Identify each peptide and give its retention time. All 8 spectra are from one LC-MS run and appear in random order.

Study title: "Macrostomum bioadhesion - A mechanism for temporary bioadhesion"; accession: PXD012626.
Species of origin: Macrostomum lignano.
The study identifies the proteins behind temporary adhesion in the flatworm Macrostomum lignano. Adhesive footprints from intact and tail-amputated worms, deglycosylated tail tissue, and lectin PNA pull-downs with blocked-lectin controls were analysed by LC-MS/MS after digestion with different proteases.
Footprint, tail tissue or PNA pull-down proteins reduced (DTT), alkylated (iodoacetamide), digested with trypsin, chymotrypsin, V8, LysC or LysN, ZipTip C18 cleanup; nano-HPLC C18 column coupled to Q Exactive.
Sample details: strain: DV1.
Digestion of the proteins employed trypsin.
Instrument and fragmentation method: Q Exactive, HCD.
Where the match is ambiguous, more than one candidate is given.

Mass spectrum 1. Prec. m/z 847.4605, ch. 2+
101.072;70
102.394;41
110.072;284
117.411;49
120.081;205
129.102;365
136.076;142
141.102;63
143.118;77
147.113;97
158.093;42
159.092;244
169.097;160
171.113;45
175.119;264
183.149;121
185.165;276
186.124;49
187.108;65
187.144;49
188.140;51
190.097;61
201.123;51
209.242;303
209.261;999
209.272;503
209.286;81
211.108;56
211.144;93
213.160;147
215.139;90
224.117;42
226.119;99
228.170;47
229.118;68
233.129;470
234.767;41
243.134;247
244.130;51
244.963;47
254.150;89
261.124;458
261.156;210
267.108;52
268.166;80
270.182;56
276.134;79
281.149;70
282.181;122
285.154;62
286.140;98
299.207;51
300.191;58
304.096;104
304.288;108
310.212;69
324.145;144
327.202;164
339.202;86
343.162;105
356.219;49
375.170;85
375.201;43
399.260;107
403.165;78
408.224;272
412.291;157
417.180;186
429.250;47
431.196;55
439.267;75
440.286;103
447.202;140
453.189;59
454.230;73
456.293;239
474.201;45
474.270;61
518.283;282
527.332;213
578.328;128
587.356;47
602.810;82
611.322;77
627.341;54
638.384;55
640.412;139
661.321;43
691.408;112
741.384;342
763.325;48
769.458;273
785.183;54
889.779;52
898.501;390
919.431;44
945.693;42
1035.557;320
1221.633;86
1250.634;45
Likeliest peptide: VLPYWHEEIAPAIR, 99%
What each peak is:
175.12 → y1
456.29 → y4
527.33 → y5
640.41 → y6
769.46 → y7
898.50 → y8
1035.56 → y9
518.28 → y9^2+
1221.63 → y10
611.32 → y10^2+
741.38 → y12^2+
213.16 → b2
310.21 → b3
158.09 → y1-17
439.27 → y4-17
602.81 → y10-17^2+
454.23 → b7-18^2+
185.17 → a2
282.18 → internal-IAP
447.20 → internal-PYW
453.19 → internal-WHE
110.07 → imm H
136.08 → imm Y
159.09 → imm W
Eluted at 42.0 min

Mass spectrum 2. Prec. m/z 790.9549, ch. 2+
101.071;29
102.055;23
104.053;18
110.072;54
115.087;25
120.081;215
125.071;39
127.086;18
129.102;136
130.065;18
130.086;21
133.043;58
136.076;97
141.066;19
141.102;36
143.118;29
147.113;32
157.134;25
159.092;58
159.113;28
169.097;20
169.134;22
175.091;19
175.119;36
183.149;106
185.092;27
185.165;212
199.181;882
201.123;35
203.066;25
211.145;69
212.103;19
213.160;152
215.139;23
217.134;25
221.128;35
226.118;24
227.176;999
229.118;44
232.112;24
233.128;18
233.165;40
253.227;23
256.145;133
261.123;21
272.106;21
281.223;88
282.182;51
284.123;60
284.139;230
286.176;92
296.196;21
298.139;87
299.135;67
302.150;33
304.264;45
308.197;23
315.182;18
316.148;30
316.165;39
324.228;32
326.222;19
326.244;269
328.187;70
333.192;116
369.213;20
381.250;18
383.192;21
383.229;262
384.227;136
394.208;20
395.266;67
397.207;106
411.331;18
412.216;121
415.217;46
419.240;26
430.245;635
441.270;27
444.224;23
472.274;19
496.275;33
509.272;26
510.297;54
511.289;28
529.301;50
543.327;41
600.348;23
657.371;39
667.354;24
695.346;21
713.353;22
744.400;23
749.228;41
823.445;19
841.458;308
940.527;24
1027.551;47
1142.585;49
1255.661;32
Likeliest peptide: ILVLDSVPSGGLPWK, 99%
What each peak is:
147.11 → y1
333.19 → y2
430.25 → y3
543.33 → y4
600.35 → y5
657.37 → y6
744.40 → y7
841.46 → y8
940.53 → y9
1027.55 → y10
1142.59 → y11
1255.66 → y12
227.18 → b2
326.24 → b3
129.10 → y1-18
130.09 → y1-17
315.18 → y2-18
316.17 → y2-17
823.45 → y8-18
199.18 → a2
183.15 → internal-LP-28
185.09 → internal-PS
185.17 → internal-LV-28
201.12 → internal-LD-28
203.07 → internal-DS
211.15 → internal-LP
213.16 → internal-LV
229.12 → internal-LD
256.15 → internal-PW-28
284.14 → internal-PW
298.14 → internal-LDS-18
299.14 → internal-PSGG
316.15 → internal-LDS
328.19 → internal-VLD
412.22 → internal-PSGGL
415.22 → internal-VLDS
441.27 → internal-LVLD
509.27 → internal-PSGGLP
159.09 → imm W
Eluted at 52.8 min

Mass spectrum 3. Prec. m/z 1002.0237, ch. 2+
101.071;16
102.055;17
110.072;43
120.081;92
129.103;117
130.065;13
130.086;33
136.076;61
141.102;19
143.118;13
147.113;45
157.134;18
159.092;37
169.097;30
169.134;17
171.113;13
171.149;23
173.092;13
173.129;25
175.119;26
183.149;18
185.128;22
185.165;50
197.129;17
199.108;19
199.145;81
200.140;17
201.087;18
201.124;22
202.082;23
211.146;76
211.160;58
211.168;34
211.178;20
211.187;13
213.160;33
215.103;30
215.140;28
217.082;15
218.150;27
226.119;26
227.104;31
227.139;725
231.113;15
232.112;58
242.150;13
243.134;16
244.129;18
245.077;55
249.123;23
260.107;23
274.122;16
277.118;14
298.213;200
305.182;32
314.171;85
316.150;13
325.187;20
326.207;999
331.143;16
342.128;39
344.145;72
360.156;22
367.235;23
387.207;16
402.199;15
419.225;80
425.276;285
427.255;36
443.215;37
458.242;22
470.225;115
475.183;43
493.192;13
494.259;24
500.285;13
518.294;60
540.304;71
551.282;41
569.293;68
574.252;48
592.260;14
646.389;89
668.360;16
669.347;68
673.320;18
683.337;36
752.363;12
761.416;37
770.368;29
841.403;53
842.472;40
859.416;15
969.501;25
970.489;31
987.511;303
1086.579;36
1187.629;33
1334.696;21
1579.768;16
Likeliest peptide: [+42.0106]-ALVVDEFTVPEDKVNSAK, 99%
What each peak is:
147.11 → y1
218.15 → y2
305.18 → y3
419.23 → y4
518.29 → y5
646.39 → y6
761.42 → y7
987.51 → y9
494.26 → y9^2+
1086.58 → y10
1187.63 → y11
1334.70 → y12
227.14 → b2
326.21 → b3
425.28 → b4
540.30 → b5
669.35 → b6
129.10 → y1-18
130.09 → y1-17
200.14 → y2-18
201.12 → y2-17
402.20 → y4-17
500.29 → y5-18
969.50 → y9-18
970.49 → y9-17
199.15 → a2
298.21 → a3
169.13 → internal-VP-28
185.17 → internal-LV-28
197.13 → internal-VP
199.11 → internal-PE-28
202.08 → internal-NS
213.16 → internal-LV
215.10 → internal-VD
217.08 → internal-DE-28
227.10 → internal-PE
231.11 → internal-FT-18
244.13 → internal-DK
245.08 → internal-DE
249.12 → internal-FT
277.12 → internal-EF
314.17 → internal-VVD
342.13 → internal-PED
344.15 → internal-VDE
427.26 → internal-LVVD
443.22 → internal-VVDE
470.23 → internal-PEDK
493.19 → internal-DEFT
569.29 → internal-PEDKV
683.34 → internal-PEDKVN
102.06 → imm E
120.08 → imm F
Eluted at 51.3 min

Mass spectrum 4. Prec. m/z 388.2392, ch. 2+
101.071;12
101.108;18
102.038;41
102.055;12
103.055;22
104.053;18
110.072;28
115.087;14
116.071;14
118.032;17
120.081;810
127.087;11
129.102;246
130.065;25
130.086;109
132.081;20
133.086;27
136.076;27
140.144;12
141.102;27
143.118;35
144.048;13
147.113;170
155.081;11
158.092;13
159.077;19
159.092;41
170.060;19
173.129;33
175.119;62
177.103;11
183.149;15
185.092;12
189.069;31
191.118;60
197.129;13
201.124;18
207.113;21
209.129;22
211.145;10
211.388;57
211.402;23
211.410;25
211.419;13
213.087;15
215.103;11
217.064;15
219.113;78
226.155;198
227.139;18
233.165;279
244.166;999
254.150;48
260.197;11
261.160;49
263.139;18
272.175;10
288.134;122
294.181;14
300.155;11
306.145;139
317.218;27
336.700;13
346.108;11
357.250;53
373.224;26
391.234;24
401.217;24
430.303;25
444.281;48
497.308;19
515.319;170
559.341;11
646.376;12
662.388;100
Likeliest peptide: IFASLPK, 99%
What each peak is:
147.11 → y1
244.17 → y2
357.25 → y3
444.28 → y4
515.32 → y5
662.39 → y6
261.16 → b2
129.10 → y1-18
130.09 → y1-17
226.16 → y2-18
227.14 → y2-17
497.31 → y5-18
401.22 → b4-18
233.17 → a2
159.08 → internal-AS
173.13 → internal-SL-28
183.15 → internal-LP-28
191.12 → internal-FA-28
201.12 → internal-SL
211.15 → internal-LP
219.11 → internal-FA
288.13 → internal-FAS-18
306.15 → internal-FAS
101.11 → imm K
120.08 → imm F
Eluted at 31.5 min

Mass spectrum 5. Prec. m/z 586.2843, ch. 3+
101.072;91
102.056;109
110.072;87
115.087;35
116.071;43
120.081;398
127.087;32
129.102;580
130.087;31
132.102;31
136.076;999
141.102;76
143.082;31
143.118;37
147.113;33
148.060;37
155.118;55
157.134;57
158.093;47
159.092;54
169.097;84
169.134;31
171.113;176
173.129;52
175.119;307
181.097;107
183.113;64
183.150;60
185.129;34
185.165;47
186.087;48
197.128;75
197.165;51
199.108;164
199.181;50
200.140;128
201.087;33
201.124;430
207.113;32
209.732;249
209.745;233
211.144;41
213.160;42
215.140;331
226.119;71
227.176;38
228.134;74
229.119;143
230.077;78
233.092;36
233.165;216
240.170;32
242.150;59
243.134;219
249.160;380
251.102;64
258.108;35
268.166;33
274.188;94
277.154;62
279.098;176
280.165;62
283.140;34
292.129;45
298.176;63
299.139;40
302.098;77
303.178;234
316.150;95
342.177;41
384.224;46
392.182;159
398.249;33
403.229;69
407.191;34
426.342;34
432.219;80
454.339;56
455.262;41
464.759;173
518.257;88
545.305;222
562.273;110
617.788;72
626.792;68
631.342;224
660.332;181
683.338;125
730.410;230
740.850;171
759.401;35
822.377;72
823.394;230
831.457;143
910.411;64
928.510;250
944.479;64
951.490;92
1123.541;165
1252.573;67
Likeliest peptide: IYDLEGDKYDLEQR, 99%
What each peak is:
175.12 → y1
303.18 → y2
432.22 → y3
545.31 → y4
660.33 → y5
823.39 → y6
951.49 → y7
1123.54 → y9
562.27 → y9^2+
1252.57 → y10
626.79 → y10^2+
683.34 → y11^2+
740.85 → y12^2+
822.38 → y13^2+
277.15 → b2
392.18 → b3
158.09 → y1-17
617.79 → y10-18^2+
249.16 → a2
302.10 → internal-EGD
407.19 → internal-DKY
101.07 → imm Q
102.06 → imm E
136.08 → imm Y
Eluted at 34.0 min

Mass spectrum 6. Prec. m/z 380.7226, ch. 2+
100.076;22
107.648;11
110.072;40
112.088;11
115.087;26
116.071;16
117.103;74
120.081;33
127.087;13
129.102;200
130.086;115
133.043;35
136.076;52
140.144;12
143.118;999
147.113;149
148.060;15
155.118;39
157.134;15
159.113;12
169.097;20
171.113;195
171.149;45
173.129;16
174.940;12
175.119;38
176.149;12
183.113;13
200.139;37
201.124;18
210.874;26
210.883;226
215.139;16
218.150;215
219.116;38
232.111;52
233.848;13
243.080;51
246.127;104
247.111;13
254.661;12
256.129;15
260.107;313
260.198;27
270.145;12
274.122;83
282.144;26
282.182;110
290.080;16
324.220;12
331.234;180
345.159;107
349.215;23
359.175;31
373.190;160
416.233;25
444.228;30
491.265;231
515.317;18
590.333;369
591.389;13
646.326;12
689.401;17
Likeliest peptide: AVVC[+57.0215]LAK, 99%
What each peak is:
147.11 → y1
218.15 → y2
331.23 → y3
491.27 → y4
590.33 → y5
689.40 → y6
171.11 → b2
129.10 → y1-18
130.09 → y1-17
200.14 → y2-18
201.12 → y2-17
143.12 → a2
232.11 → internal-VC[+57.0215]-28
246.13 → internal-C[+57.0215]L-28
260.11 → internal-VC[+57.0215]
274.12 → internal-C[+57.0215]L
345.16 → internal-C[+57.0215]LA
359.18 → internal-VVC[+57.0215]
373.19 → internal-VC[+57.0215]L
444.23 → internal-VC[+57.0215]LA
133.04 → imm C(cam)
Eluted at 23.7 min

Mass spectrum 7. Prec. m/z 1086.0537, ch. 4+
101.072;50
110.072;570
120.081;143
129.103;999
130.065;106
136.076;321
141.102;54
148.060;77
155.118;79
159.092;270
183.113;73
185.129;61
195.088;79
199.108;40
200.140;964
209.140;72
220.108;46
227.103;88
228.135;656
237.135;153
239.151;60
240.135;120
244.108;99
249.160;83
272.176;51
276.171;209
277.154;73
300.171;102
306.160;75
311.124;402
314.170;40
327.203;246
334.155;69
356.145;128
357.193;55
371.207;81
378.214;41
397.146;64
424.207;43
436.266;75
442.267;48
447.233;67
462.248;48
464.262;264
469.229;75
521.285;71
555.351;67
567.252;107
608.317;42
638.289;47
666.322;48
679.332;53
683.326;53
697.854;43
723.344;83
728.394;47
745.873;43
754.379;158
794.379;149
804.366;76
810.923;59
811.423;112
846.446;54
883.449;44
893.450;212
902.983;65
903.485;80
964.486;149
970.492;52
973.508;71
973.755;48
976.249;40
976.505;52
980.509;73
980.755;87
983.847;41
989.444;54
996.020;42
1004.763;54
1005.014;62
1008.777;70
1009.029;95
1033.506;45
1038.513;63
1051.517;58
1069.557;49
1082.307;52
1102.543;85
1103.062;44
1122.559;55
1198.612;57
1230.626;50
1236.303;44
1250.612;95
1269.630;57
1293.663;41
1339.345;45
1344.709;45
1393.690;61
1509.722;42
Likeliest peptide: NIVHGSDAVASAQKEIALWFKPEELVDYKLANHGWIYE, 99%
What each peak is:
148.06 → y1
311.12 → y2
424.21 → y3
804.37 → y6
989.44 → y8
1102.54 → y9
1230.63 → y10
1393.69 → y11
1038.51 → y17^2+
228.14 → b2
327.20 → b3
464.26 → b4
521.29 → b5
608.32 → b6
723.34 → b7
794.38 → b8
893.45 → b9
447.23 → b9^2+
964.49 → b10
1051.52 → b11
1122.56 → b12
1250.61 → b13
754.38 → b15^2+
810.92 → b16^2+
846.45 → b17^2+
902.98 → b18^2+
996.02 → b19^2+
1069.56 → b20^2+
1033.51 → b11-18
745.87 → b15-17^2+
200.14 → a2
436.27 → a4
185.13 → internal-IA
195.09 → internal-HG
199.11 → internal-PE-28
209.14 → internal-VH-28
227.10 → internal-PE
237.14 → internal-VH
244.11 → internal-GW
249.16 → internal-IY-28
272.18 → internal-LW-28
276.17 → internal-FK
277.15 → internal-IY
300.17 → internal-LW
306.16 → internal-WF-28
314.17 → internal-EIA
334.16 → internal-WF
356.15 → internal-PEE
357.19 → internal-GWI
371.21 → internal-ALW
397.15 → internal-HGSD
442.27 → internal-KEIA
462.25 → internal-WFK
469.23 → internal-PEEL
683.33 → internal-PEELVD
101.07 → imm Q
110.07 → imm H
120.08 → imm F
136.08 → imm Y
159.09 → imm W
811.42 → b16^2+ isotope
903.49 → b18^2+ isotope
Eluted at 59.9 min

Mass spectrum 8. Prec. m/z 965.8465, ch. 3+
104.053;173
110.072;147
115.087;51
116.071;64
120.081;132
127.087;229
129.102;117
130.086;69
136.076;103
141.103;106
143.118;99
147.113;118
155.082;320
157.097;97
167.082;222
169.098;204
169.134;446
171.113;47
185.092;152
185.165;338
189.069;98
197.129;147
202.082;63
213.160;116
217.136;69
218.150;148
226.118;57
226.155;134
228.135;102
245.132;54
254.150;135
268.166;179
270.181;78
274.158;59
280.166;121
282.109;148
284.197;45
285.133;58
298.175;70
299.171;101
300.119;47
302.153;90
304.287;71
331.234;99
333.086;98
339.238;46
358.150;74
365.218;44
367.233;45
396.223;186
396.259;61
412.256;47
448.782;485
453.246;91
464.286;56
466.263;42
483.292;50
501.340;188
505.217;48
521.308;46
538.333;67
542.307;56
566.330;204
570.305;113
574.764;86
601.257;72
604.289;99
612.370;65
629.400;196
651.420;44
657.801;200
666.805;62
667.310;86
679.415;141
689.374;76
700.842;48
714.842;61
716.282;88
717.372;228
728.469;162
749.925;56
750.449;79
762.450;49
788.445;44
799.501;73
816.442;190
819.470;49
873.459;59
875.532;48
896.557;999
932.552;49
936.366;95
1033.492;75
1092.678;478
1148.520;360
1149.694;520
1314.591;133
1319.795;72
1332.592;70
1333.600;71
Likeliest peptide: LVGYHFVGC[+57.0215]DPSIMGIGPVPAVQGLLAK, 99%
What each peak is:
147.11 → y1
218.15 → y2
331.23 → y3
501.34 → y5
629.40 → y6
728.47 → y7
799.50 → y8
896.56 → y9
448.78 → y9^2+
1092.68 → y11
1149.69 → y12
1319.80 → y14
213.16 → b2
270.18 → b3
570.31 → b5
717.37 → b6
816.44 → b7
873.46 → b8
1033.49 → b9
1148.52 → b10
574.76 → b10^2+
1332.59 → b12
666.81 → b12^2+
129.10 → y1-18
130.09 → y1-17
612.37 → y6-17
538.33 → y11-17^2+
1314.59 → b12-18
657.80 → b12-18^2+
185.17 → a2
542.31 → a5
689.37 → a6
788.45 → a7
127.09 → internal-GP-28
141.10 → internal-PA-28
143.12 → internal-GI-28
155.08 → internal-GP
157.10 → internal-VG
167.08 → internal-PS-18
169.10 → internal-PA
169.13 → internal-PV-28
171.11 → internal-GI
185.09 → internal-PS
189.07 → internal-MG
197.13 → internal-PV
217.14 → internal-IM-28
228.14 → internal-VQ
245.13 → internal-IM
254.15 → internal-GPV
268.17 → internal-IGP
280.17 → internal-PSI-18
282.11 → internal-DPS-18
284.20 → internal-GLL
285.13 → internal-HF
298.18 → internal-PSI
299.17 → internal-AVQ
300.12 → internal-DPS
302.15 → internal-IMG
333.09 → internal-GC[+57.0215]D
358.15 → internal-GYH
365.22 → internal-PVPA
367.23 → internal-IGPV
396.22 → internal-PAVQ
412.26 → internal-QGLL
453.25 → internal-PAVQG
464.29 → internal-PVPAV
505.22 → internal-GYHF
566.33 → internal-PAVQGL
104.05 → imm M
110.07 → imm H
120.08 → imm F
136.08 → imm Y
667.31 → b12^2+ isotope
1333.60 → b12 isotope
Eluted at 58.2 min